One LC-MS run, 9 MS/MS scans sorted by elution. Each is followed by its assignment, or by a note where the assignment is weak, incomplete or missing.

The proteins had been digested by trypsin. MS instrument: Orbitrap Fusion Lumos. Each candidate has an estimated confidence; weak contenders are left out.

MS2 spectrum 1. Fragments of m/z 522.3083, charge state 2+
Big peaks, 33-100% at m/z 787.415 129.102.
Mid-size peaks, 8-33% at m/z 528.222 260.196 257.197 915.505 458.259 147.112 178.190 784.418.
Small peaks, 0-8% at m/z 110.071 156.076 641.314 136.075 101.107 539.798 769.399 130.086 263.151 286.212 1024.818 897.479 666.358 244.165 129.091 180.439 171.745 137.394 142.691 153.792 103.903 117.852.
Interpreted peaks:
* 101.107 = a(1)
* 129.102 = y(1)-H2O
* 130.086 = y(1)-NH3
* 147.112 = y(1)
* 257.197 = b(2)
* 260.196 = y(2)
* 458.259 = y(8)++
* 641.314 = internal PSLDDL
* 769.399 = y(7)-H2O
* 784.418 = b(7)
* 787.415 = y(7)
* 915.505 = y(8)
Hits:
1) KKPSLDDLK (0.95)
Calculated mass: 1042.6023 Da | Explained intensity: 72% | Bond coverage: 4 of 8

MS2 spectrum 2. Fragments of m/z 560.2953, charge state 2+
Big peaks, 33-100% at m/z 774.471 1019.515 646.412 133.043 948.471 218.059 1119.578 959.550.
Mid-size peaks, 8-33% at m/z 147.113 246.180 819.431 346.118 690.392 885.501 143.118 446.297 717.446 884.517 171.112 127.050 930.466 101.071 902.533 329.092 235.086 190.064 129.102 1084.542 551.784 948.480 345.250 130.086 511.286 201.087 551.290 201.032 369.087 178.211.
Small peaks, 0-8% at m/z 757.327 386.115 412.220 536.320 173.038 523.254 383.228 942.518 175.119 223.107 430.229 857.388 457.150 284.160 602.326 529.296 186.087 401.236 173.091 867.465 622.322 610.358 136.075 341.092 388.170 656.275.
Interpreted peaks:
* 101.071 = immonium Q
* 129.102 = y(1)-H2O
* 130.086 = y(1)-NH3
* 133.043 = a(1)
* 147.113 = y(1)
* 186.087 = internal GQ
* 190.064 = a(2)
* 218.059 = b(2)
* 246.180 = y(2)
* 329.092 = b(3)-NH3
* 345.250 = y(3)
* 346.118 = b(3)
* 386.115 = b(4)-NH3
* 401.236 = internal SLTV
* 446.297 = y(4)
* 457.150 = b(5)-NH3
* 551.290 = prec-H2O++
* 551.784 = prec-NH3++
* 646.412 = y(6)
* 656.275 = b(7)-H2O
* 717.446 = y(7)
* 757.327 = b(8)-H2O
* 774.471 = y(8)
* 857.388 = b(9)-NH3
* 884.517 = y(9)-H2O
* 885.501 = y(9)-NH3
* 902.533 = y(9)
* 942.518 = y(10)-NH3
* 959.550 = y(10)
* 1119.578 = prec
Hits:
1) C[Carbamidomethyl]GQGASLTVVK (0.99)
Calculated mass: 1118.5754 Da | Explained intensity: 61% | Bond coverage: 9 of 10

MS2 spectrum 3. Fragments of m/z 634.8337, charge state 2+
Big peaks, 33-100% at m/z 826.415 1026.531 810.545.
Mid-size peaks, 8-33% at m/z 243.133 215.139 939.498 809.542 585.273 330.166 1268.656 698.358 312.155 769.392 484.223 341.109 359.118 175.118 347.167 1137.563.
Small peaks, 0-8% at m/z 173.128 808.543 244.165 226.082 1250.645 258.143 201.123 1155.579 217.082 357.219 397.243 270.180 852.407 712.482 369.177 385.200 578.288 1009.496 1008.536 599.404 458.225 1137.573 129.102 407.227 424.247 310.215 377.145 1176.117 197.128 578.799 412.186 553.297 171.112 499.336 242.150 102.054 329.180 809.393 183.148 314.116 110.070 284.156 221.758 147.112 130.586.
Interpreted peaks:
* 102.054 = immonium E
* 110.070 = immonium H
* 171.112 = internal LG
* 173.128 = internal SL-CO
* 175.118 = y(1)
* 201.123 = internal SL
* 215.139 = a(2)
* 217.082 = internal ES
* 242.150 = internal LGA
* 243.133 = b(2)
* 258.143 = internal SLG
* 312.155 = b(3)-H2O
* 329.180 = internal SLGA
* 330.166 = b(3)
* 347.167 = y(3)
* 385.200 = y(7)++
* 484.223 = y(4)
* 553.297 = b(6)-H2O
* 578.288 = y(11)++
* 585.273 = y(5)
* 698.358 = y(6)
* 769.392 = y(7)
* 809.393 = y(8)-NH3
* 826.415 = y(8)
* 939.498 = y(9)
* 1009.496 = y(10)-NH3
* 1026.531 = y(10)
* 1137.563 = y(11)-H2O
* 1155.579 = y(11)
* 1268.656 = prec
Hits:
1) LESLGALTHGDR (0.99)
Calculated mass: 1267.6521 Da | Explained intensity: 75% | Bond coverage: 10 of 11

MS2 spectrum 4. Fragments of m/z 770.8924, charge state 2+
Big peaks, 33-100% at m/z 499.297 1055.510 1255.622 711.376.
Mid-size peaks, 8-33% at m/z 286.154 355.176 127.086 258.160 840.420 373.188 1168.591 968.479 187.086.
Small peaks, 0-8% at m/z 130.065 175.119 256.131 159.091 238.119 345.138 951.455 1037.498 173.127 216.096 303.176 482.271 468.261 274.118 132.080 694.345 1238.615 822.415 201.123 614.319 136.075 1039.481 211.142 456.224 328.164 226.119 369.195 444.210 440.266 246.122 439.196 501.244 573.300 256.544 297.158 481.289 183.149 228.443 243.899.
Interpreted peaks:
* 159.091 = immonium W
* 173.127 = internal SI-CO
* 175.119 = y(1)
* 201.123 = internal SI
* 216.096 = internal SQ
* 246.122 = internal WS-CO
* 258.160 = a(2)
* 274.118 = internal WS
* 286.154 = b(2)
* 303.176 = y(2)
* 345.138 = internal SQE
* 355.176 = b(3)-H2O
* 373.188 = b(3)
* 468.261 = b(4)-H2O
* 481.289 = y(4)-H2O
* 482.271 = y(4)-NH3
* 499.297 = y(4)
* 573.300 = b(5)
* 614.319 = y(5)
* 694.345 = y(6)-NH3
* 711.376 = y(6)
* 822.415 = y(7)-H2O
* 840.420 = y(7)
* 951.455 = y(8)-NH3
* 968.479 = y(8)
* 1037.498 = y(9)-H2O
* 1055.510 = y(9)
* 1168.591 = y(10)
* 1238.615 = b(11)
* 1255.622 = y(11)
Hits:
1) VWSISQEPDPVQR (0.99)
Calculated mass: 1539.7682 Da | Explained intensity: 86% | Bond coverage: 10 of 12

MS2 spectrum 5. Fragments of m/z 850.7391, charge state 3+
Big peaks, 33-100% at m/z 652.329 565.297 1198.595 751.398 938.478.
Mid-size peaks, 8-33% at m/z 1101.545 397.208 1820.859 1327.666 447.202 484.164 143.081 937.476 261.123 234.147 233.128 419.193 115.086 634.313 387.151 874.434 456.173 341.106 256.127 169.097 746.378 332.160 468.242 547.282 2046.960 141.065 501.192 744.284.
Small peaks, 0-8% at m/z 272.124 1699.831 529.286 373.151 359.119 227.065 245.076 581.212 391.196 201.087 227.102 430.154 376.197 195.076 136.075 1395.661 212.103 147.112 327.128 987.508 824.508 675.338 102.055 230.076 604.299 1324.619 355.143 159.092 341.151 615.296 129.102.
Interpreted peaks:
* 102.055 = immonium E
* 159.092 = immonium W
* 373.151 = b(4)-H2O
* 529.286 = y(4)
* 1324.619 = y(12)
* 1395.661 = y(13)
* 1820.859 = y(18)
* 2046.960 = y(20)
Hits:
1) MATSIPEPEGAAAATAQHSAEPWAR (0.60)
Likely co-fragmented peptide: AAEDNPYWVSPAYSK [z=2] - b(2) 143.081, y(1) 147.112, b(3) 272.124, b(4) 387.151, y(3) 397.208, y(4) 468.242, b(5) 501.192, y(5) 565.297, y(6) 652.329, y(7) 751.398, y(8) 937.476

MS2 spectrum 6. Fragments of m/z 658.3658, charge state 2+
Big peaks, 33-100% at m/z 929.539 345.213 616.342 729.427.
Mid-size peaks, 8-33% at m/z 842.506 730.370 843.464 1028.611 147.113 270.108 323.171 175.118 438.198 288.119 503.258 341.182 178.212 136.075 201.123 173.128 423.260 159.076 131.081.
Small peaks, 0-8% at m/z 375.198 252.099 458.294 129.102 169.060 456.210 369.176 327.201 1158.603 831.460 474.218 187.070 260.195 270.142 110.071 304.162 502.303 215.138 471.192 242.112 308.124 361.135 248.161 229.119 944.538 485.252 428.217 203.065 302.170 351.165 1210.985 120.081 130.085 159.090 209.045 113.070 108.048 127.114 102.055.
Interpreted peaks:
* 102.055 = a(1)
* 159.076 = a(2)
* 169.060 = b(2)-H2O
* 173.128 = internal TV-CO
* 175.118 = y(1)
* 187.070 = b(2)
* 201.123 = internal TV
* 270.108 = b(3)-H2O
* 288.119 = b(3)
* 304.162 = y(2)
* 369.176 = b(4)-H2O
* 375.198 = y(3)
* 456.210 = b(5)-H2O
* 474.218 = b(5)
* 485.252 = y(4)-H2O
* 503.258 = y(4)
* 616.342 = y(5)
* 729.427 = y(6)
* 842.506 = y(7)
* 929.539 = y(8)
* 1028.611 = y(9)
Hits:
1) EGTVSLILQAER (0.99)
Calculated mass: 1314.7143 Da | Explained intensity: 52% | Bond coverage: 10 of 11

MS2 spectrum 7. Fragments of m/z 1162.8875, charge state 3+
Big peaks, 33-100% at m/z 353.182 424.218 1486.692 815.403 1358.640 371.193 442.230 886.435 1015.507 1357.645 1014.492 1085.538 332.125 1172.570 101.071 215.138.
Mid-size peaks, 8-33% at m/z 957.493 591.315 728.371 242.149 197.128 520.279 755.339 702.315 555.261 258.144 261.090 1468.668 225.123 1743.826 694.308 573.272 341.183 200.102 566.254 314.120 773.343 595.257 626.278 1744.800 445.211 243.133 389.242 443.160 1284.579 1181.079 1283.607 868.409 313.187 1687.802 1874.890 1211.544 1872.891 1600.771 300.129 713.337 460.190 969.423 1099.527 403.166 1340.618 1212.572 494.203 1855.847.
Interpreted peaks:
* 101.071 = immonium Q
* 200.102 = internal QA
* 215.138 = a(2)
* 225.123 = b(2)-H2O
* 242.149 = internal LQ
* 243.133 = b(2)
* 258.144 = y(2)-H2O
* 261.090 = internal ME
* 300.129 = internal QNG
* 313.187 = internal LQA
* 314.120 = internal AME-H2O
* 332.125 = internal AME
* 353.182 = b(3)-H2O
* 371.193 = b(3)
* 389.242 = y(3)
* 403.166 = internal AMEA
* 424.218 = b(4)-H2O
* 442.230 = b(4)
* 445.211 = internal MEAL
* 520.279 = y(4)
* 555.261 = b(5)-H2O
* 573.272 = b(5)
* 591.315 = y(5)
* 702.315 = b(6)
* 728.371 = y(6)
* 755.339 = b(7)-H2O
* 773.343 = b(7)
* 815.403 = y(7)
* 868.409 = b(8)-H2O
* 886.435 = b(8)
* 957.493 = y(9)
* 1014.492 = b(9)
* 1085.538 = y(11)
* 1172.570 = y(12)
* 1283.607 = y(13)-NH3
* 1340.618 = y(14)-NH3
* 1357.645 = y(14)
* 1358.640 = y(14) 13C
* 1468.668 = y(15)-H2O
* 1486.692 = y(15)
* 1743.826 = b(16)
* 1855.847 = y(19)-NH3
* 1872.891 = y(19)
Hits:
1) ELQAMEALQNGQTTVEGSIEGQSAGAASHAMIEK (0.99)
Calculated mass: 3485.6403 Da | Explained intensity: 80% | Bond coverage: 20 of 33

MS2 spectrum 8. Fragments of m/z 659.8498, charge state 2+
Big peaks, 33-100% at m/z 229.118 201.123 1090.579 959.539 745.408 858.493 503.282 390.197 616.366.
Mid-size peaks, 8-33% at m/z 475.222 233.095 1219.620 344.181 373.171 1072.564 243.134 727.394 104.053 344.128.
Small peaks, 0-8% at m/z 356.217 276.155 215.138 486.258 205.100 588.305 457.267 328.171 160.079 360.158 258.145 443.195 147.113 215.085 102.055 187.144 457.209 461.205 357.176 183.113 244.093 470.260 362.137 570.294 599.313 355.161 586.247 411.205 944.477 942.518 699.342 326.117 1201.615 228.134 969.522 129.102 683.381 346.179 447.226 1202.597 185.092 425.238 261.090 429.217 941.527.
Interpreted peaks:
* 102.055 = immonium E
* 104.053 = immonium M
* 129.102 = y(1)-H2O
* 147.113 = y(1)
* 187.144 = internal TL-CO
* 201.123 = a(2)
* 205.100 = internal MT-CO
* 215.085 = internal MT-H2O
* 215.138 = internal TL
* 228.134 = internal LN
* 229.118 = b(2)
* 233.095 = internal MT
* 243.134 = internal LE
* 244.093 = internal NE
* 258.145 = y(2)-H2O
* 261.090 = internal EM
* 276.155 = y(2)
* 328.171 = internal MTL-H2O
* 344.128 = internal EMT-H2O
* 344.181 = internal TLE
* 346.179 = internal MTL
* 356.217 = internal LEI
* 357.176 = internal LNE
* 360.158 = b(3)
* 362.137 = internal EMT
* 373.171 = y(3)-NH3
* 390.197 = y(3)
* 443.195 = b(4)-H2O
* 457.267 = internal TLEI
* 461.205 = b(4)
* 470.260 = internal EILN
* 475.222 = internal EMTL
* 486.258 = y(4)-NH3
* 503.282 = y(4)
* 616.366 = y(5)
* 727.394 = y(6)-H2O
* 745.408 = y(6)
* 858.493 = y(7)
* 941.527 = y(8)-H2O
* 942.518 = y(8)-NH3
* 959.539 = y(8)
* 1072.564 = y(9)-H2O
* 1090.579 = y(9)
* 1201.615 = y(10)-H2O
* 1202.597 = y(10)-NH3
* 1219.620 = y(10)
Hits:
1) VEMTLEILNEK (0.99)
Calculated mass: 1317.6850 Da | Explained intensity: 92% | Bond coverage: 10 of 10

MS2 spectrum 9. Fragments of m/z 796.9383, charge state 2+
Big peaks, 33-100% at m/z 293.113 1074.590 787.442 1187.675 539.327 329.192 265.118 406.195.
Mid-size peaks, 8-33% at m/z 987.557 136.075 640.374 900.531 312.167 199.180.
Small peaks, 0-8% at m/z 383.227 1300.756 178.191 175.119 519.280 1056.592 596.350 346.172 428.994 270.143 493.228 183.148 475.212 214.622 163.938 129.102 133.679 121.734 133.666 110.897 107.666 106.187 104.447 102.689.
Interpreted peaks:
* 136.075 = immonium Y
* 175.119 = y(1)
* 265.118 = a(2)
* 293.113 = b(2)
* 312.167 = y(3)-NH3
* 329.192 = y(3)
* 346.172 = internal FTP
* 406.195 = b(3)
* 519.280 = b(4)
* 539.327 = y(5)
* 640.374 = y(6)
* 787.442 = y(7)
* 900.531 = y(8)
* 987.557 = y(9)
* 1074.590 = y(10)
* 1187.675 = y(11)
* 1300.756 = y(12)
Hits:
1) YEILSSIFTPIPGR (0.99)
Calculated mass: 1591.8610 Da | Explained intensity: 89% | Bond coverage: 10 of 13